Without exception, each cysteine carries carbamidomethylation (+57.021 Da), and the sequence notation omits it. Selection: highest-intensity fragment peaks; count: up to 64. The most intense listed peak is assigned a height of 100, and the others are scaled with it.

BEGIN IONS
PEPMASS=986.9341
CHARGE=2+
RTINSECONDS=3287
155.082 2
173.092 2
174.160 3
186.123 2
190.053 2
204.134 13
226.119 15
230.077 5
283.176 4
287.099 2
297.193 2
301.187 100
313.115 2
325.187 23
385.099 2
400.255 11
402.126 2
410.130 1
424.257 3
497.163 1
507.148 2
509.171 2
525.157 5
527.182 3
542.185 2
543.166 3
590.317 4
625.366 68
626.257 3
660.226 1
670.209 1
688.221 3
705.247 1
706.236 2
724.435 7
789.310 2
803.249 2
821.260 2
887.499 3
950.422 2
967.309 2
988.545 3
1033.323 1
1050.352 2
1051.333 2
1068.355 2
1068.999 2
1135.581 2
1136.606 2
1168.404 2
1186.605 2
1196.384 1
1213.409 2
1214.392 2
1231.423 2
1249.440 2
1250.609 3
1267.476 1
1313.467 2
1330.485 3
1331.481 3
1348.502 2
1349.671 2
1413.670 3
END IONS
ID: DNGDGTYDM(ox)TYVPQVPGK
Probability correct: 99%
Monoisotopic mass: 1971.8520 Da
Error: +0.8 ppm
Explained intensity: 84%
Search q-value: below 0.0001
Source protein: Filamin 2, putative (EHI_104630, C4LZ72)
Location: 305-322
Order taken from the database: D1-N2, G5-T6, P13-Q14, G17-K18
Fragment matches: 301.187 y3; 625.366 y6; 325.187 internal-VPQ; 226.119 internal-PQ; 204.134 y2; 400.255 y4; 724.435 y7; 230.077 b2; 283.176 y3-H2O; 1250.609 y11; 988.545 y9; 543.166 b6-NH3; 527.182 internal-TYDM(ox); 887.499 y8; 1413.670 y12; 1331.481 b12-NH3; 1330.485 b12-H2O; 424.257 internal-VPQV; 1231.423 b11-H2O; 1348.502 b12; 542.185 b6-H2O; 1135.581 y10; 1068.355 b10-H2O; 287.099 b3; 706.236 b7-NH3; 1249.440 b11; 186.123 y2-H2O; 821.260 b8-NH3; 1186.605 y11-CH4SO; 1349.671 y12-CH4SO; 402.126 b4; 967.309 b9-H2O; 385.099 b4-NH3; 155.082 internal-PG; 705.247 b7-H2O

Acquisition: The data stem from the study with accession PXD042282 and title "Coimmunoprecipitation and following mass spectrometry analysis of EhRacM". The sample was sourced from Entamoeba histolytica HM-1:IMSS. Sample details: strain: HM-1:IMSS; material: trophozoites; genotype: HA-EhRacM overexpression; treatment: DSP crosslinking; medium: BIS medium; extract: anti-HA co-immunoprecipitation eluate. Digestion enzyme: trypsin. Data acquired on Orbitrap Fusion Lumos.